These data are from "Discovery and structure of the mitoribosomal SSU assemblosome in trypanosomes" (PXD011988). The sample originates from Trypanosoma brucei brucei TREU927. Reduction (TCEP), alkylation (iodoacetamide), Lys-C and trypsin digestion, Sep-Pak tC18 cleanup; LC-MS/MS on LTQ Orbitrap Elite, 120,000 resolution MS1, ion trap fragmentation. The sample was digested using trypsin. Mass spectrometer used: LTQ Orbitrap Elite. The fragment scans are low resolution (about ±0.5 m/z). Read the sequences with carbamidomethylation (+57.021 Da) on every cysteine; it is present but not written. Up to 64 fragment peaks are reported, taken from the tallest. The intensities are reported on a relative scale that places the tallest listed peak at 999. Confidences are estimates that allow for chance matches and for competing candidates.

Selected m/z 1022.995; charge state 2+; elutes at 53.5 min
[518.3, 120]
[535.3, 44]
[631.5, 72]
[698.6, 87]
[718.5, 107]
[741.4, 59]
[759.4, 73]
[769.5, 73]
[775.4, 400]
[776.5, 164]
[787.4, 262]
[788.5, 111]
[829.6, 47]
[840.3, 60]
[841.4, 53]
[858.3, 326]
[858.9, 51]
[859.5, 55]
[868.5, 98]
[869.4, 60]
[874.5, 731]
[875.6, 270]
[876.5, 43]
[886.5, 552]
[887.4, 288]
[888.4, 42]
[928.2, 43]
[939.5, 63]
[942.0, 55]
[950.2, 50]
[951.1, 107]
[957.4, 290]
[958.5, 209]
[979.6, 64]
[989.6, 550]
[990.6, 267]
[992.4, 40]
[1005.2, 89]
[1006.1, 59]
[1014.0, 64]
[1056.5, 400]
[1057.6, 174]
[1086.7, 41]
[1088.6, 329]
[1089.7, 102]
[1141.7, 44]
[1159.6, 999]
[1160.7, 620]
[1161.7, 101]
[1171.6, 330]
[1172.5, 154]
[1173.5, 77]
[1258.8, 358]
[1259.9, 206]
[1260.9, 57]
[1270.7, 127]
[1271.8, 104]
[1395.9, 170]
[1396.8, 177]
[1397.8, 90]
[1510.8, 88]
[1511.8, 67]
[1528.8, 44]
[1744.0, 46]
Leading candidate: SGWGFDHVAVDVGSLSGAAGR (very high, 99%)
Molecular formula: C89H133N27O29; Theoretical neutral mass: 2043.9763 Da; Backbone bonds with an ion: 15 of 20; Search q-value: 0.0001; Stretches of unproven order: S16-R21
Identified fragments: 518.3 y6+, 535.3 b5+, 631.5 y7+, 698.6 y15++, 718.5 y8+, 759.4 a7+, 769.5 b7-H2O+, 775.4 y9+, 776.5 y9+ M+1, 787.4 b7+, 788.5 b7+ M+1, 829.6 y17++, 858.3 y18++, 868.5 b8-H2O+, 874.5 y10+, 875.6 y10+ M+1, 886.5 b8+, 887.4 b8+ M+1, 939.5 b9-H2O+, 942.0 y19-H2O++, 951.1 y19++, 957.4 b9+, 958.5 b9+ M+1, 979.6 y20++, 989.6 y11+, 990.6 y11+ M+1, 1014.0 precursor-H2O++, 1056.5 b10+, 1057.6 b10+ M+1, 1088.6 y12+, 1089.7 y12+ M+1, 1141.7 y13-H2O+, 1159.6 y13+, 1160.7 y13+ M+1, 1171.6 b11+, 1172.5 b11+ M+1, 1258.8 y14+, 1259.9 y14+ M+1, 1270.7 b12+, 1271.8 b12+ M+1, 1395.9 y15+, 1510.8 y16+, 1511.8 y16+ M+1